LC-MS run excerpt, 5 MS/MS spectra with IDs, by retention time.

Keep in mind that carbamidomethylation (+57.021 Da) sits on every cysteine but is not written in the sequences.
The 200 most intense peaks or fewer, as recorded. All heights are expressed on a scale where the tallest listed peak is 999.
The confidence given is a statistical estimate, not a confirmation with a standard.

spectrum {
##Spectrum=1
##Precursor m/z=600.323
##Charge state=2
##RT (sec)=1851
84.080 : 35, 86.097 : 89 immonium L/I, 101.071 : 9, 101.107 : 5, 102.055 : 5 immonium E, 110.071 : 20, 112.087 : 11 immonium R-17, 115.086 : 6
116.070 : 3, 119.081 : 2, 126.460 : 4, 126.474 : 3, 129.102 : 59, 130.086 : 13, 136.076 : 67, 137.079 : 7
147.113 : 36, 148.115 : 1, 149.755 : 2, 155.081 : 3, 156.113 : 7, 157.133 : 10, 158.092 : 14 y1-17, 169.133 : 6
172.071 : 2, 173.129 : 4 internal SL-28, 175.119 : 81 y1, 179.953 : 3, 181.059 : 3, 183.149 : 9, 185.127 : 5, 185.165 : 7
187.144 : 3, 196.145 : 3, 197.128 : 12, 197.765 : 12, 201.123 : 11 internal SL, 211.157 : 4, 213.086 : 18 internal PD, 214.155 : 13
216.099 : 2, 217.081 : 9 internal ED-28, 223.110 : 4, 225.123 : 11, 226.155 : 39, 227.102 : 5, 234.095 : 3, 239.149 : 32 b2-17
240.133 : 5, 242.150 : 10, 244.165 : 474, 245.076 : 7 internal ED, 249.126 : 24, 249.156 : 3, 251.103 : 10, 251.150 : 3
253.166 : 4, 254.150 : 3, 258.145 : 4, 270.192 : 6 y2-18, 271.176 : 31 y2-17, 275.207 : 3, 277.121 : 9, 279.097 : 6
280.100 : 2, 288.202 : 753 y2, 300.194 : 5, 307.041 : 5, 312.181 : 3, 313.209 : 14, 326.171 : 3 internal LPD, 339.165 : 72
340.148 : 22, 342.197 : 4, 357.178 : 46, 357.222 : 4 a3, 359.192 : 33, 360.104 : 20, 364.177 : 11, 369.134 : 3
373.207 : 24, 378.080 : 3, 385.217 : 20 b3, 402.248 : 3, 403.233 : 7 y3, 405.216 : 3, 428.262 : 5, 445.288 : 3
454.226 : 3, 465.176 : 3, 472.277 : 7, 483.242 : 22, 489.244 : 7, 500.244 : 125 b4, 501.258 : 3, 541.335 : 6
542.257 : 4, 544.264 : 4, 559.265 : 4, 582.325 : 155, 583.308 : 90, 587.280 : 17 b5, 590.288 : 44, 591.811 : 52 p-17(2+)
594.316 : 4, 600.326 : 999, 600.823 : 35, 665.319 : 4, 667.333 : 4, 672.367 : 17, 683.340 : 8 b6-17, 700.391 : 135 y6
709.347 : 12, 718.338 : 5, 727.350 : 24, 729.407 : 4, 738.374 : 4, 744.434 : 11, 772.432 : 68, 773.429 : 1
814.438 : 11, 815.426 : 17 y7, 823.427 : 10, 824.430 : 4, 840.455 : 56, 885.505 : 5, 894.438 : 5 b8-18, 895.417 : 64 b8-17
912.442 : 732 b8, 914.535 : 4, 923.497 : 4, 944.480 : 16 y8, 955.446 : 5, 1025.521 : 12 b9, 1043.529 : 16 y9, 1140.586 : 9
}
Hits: {"RVEDSLPDLR": "99%"}
Probable co-eluting peptide: RVISSTGAIALEKVPEK (3+, m/z 600.02): y1 147.113, y3 373.207, y4 472.277, y6 729.407, b8 772.432

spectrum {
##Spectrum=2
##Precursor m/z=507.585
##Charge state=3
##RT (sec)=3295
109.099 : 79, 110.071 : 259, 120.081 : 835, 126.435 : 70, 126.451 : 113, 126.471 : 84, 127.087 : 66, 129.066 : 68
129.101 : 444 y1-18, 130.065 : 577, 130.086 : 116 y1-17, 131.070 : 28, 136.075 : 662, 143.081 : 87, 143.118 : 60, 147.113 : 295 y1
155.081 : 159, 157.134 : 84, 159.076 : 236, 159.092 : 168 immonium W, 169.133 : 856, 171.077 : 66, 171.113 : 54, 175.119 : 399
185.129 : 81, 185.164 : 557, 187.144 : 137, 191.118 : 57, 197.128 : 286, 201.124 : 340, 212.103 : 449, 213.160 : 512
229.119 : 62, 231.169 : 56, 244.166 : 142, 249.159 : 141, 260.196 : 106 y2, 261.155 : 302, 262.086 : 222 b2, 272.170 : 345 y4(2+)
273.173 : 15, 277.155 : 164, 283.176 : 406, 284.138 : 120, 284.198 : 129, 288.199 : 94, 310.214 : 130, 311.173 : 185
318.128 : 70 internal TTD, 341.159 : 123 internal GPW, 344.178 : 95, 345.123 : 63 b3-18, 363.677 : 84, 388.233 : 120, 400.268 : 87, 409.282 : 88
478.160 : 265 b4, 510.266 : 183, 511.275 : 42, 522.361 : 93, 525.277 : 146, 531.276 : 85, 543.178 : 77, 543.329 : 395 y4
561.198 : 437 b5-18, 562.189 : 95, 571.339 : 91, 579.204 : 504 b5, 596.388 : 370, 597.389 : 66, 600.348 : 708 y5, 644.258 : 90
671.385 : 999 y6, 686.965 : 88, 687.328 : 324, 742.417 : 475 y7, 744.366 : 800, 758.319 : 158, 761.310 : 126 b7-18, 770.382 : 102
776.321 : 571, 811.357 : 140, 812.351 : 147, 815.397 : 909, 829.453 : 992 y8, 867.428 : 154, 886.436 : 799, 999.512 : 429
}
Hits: {"CTTDTISAAGPWLK": "99%"}

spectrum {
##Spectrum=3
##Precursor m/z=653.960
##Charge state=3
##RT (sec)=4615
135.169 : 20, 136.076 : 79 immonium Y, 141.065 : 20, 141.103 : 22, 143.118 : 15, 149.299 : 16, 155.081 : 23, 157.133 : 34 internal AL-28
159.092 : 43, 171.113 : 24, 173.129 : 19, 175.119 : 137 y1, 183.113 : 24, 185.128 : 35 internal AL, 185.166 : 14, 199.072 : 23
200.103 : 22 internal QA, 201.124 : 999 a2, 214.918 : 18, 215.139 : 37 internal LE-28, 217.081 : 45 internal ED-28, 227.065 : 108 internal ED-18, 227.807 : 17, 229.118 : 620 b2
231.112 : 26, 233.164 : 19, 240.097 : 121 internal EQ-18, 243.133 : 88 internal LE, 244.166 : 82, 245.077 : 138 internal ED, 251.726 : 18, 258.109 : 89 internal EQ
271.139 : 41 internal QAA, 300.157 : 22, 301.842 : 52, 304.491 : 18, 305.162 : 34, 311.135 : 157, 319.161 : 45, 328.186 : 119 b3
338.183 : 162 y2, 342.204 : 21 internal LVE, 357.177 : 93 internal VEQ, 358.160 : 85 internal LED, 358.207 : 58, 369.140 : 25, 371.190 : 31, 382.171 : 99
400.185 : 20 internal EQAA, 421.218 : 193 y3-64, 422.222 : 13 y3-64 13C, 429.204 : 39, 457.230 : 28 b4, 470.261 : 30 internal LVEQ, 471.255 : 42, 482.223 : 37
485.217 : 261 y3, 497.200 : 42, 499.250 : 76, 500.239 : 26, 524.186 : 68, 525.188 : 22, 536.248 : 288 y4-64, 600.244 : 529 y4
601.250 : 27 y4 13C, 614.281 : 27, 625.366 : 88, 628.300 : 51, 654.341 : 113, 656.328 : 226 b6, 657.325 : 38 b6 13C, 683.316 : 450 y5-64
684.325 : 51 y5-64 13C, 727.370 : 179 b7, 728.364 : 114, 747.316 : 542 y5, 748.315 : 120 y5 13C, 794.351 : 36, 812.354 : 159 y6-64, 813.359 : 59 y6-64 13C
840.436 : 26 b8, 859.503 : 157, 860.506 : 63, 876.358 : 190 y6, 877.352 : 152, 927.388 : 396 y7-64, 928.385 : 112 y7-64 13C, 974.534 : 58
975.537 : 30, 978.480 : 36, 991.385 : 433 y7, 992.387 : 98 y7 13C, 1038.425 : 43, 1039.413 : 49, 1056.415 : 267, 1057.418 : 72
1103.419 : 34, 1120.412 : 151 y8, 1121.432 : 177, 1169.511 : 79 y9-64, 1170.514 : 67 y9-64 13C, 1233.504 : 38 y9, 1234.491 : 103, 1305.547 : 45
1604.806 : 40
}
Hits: {"DLVEQAALEDEFDM[Oxidation]YR": "99%"}

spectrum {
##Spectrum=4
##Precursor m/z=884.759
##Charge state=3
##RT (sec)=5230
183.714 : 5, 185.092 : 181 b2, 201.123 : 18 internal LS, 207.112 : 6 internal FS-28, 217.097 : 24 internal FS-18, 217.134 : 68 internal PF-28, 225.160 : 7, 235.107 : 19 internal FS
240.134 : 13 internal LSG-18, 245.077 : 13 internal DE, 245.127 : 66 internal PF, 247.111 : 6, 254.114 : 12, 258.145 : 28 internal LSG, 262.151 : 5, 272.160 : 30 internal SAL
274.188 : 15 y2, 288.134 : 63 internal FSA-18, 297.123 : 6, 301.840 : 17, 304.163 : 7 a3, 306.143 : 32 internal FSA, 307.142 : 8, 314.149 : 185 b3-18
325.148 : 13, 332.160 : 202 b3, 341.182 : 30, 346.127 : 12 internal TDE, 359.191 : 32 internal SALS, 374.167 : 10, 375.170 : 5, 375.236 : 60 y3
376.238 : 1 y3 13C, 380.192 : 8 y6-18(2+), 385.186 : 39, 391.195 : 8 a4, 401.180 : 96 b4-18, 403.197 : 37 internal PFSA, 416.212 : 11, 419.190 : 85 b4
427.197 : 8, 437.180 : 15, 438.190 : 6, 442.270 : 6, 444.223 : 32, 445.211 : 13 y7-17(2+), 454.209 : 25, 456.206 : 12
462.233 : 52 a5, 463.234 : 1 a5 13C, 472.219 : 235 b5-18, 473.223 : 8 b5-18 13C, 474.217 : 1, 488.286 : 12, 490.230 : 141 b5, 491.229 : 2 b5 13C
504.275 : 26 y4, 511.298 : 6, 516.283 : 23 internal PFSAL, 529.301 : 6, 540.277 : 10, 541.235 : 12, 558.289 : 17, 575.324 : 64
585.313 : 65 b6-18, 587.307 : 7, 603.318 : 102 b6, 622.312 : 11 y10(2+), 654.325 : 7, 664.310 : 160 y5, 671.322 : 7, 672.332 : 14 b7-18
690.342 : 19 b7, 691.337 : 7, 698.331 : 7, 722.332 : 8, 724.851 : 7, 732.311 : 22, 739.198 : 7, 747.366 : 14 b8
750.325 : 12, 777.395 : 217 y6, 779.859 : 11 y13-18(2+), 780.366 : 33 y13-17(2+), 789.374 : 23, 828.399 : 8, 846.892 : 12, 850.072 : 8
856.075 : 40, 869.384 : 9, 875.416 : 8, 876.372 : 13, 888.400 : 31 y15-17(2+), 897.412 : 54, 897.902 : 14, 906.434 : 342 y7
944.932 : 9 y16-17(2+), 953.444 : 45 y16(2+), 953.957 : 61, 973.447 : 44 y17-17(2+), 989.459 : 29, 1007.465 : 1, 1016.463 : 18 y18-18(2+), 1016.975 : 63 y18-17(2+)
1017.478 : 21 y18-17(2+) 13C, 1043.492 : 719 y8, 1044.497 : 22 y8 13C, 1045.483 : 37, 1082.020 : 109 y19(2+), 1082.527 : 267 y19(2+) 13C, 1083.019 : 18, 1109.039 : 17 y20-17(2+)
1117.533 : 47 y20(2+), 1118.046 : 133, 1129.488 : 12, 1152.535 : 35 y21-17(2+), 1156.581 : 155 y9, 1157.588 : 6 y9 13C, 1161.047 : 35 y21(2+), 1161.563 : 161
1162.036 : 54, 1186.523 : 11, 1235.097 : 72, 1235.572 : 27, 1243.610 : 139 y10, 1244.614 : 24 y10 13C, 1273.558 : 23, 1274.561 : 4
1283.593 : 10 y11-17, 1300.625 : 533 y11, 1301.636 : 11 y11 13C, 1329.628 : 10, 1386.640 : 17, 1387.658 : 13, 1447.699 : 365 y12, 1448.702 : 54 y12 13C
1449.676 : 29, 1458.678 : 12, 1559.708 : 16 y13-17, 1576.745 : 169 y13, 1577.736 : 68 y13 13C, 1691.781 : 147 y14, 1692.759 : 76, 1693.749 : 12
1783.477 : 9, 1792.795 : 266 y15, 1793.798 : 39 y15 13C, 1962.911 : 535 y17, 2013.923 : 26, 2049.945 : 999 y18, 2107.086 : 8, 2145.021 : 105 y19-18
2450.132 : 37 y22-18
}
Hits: {"SPFSALSGLTDEFGSIHELCETVR": "99%"}

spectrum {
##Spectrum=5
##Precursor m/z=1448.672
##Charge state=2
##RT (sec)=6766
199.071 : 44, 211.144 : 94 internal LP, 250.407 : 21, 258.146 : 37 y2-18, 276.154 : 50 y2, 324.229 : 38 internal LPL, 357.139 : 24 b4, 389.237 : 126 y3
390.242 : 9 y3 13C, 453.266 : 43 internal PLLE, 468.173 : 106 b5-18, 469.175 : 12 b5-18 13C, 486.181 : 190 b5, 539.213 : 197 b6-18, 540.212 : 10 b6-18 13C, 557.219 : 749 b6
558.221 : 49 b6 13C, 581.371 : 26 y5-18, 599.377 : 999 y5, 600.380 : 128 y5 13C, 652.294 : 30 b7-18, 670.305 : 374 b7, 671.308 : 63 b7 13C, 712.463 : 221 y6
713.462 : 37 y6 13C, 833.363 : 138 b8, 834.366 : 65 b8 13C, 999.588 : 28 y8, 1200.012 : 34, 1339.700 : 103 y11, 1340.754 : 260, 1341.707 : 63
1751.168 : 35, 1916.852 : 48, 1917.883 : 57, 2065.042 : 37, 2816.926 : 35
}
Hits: {"[Gln->pyro-Glu]-QTGSEALYFSQCSDPNETWLPLLEK": "90%"}

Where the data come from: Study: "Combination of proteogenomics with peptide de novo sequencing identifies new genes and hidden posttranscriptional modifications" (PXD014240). The biological source of the sample is Sordaria macrospora. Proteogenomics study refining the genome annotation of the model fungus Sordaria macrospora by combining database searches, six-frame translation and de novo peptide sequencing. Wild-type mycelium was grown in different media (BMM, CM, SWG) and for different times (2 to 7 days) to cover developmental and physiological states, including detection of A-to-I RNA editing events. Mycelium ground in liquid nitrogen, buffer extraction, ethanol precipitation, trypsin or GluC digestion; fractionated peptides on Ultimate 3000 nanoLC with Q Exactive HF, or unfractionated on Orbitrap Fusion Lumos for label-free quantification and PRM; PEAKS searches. Sample conditions: strain: R19027 (wild type); genotype: wild type; genome: PRJNA391581; material: mycelium; time: 7 days; medium: BMM liquid medium; method: trypsin digestion, pH 8. Proteolysis was carried out with trypsin.